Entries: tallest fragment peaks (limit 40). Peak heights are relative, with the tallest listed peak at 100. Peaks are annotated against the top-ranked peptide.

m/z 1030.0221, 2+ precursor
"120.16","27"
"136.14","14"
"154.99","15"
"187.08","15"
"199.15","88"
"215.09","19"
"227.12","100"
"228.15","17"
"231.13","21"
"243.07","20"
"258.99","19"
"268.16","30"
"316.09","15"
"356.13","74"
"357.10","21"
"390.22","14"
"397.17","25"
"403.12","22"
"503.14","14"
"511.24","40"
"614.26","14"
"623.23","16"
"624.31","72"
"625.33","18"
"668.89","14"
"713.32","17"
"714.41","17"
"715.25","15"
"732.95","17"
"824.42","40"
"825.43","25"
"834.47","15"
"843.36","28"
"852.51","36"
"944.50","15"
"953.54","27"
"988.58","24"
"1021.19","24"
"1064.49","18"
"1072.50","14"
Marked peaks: 154.99 y1, 268.16 y2, 397.17 y3, 511.24 y4, 624.31 y5, 824.42 y7, 953.54 y8, 852.51 y15++, 227.12 b2, 356.13 b3, 503.14 b4, 1064.49 y9-NH3, 843.36 y15-H2O++, 199.15 a2, 1021.19 p-H2O++, 120.16 immonium F, 357.10 b3 13C, 625.33 y5 13C, 825.43 y7 13C
Matches:
1. LLEFGSSEDQESILNELK[Label:13C(6)15N(2)] (very high, 99%)
Chemical formula: C83[13C]6H143N19[15N]2O34 | Calculated monoisotopic mass: 2058.0248 Da | Error: +2.3 ppm | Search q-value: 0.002 | Protein match: mRNA-binding protein PUF3 (PUF3, Q07807) | Precursor neutral mass: 2058.030 Da

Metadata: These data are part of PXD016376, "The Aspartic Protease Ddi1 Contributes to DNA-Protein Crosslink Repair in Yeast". Organism(s): Saccharomyces cerevisiae. Recorded for this sample: material: chromatin fraction. Enzymatic digestion was performed using trypsin. The instrument was Orbitrap Fusion, and the fragmentation method was HCD. Expect fragment mass errors of up to 0.5 m/z.